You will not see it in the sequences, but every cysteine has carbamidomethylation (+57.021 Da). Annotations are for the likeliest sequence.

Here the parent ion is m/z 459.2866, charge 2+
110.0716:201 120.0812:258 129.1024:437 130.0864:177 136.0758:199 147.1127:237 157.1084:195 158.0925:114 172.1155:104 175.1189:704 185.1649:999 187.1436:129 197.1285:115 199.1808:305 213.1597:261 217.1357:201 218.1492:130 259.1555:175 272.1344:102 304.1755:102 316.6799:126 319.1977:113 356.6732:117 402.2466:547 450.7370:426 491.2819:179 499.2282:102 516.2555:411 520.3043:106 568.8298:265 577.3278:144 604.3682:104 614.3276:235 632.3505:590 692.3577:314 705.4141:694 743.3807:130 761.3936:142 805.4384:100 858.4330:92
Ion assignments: y1 +K 147.11 | y2 +A 218.15 | y3 +T 319.20 | y5 +TA 491.28 | y6 +L 604.37 | y7 +T 705.41 | b2 +LV 213.16 | y1-H2O 129.10 | y1-NH3 130.09 | a2 185.16
Assignment: LVTLTATAK
Estimated confidence: almost certain
Molecular formula: C41H76N10O13
Species: Mus musculus

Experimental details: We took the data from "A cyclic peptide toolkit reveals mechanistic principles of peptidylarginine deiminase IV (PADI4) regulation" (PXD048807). The sample derives from Mus musculus. Sample details: strain: E14 mouse embryonic stem cells; material: cell lysate; genotype: stable expression of human PADI4; extract: cyclic peptide pull-down. Proteins were proteolysed with trypsin. MS/MS on Q Exactive, fragmentation by HCD.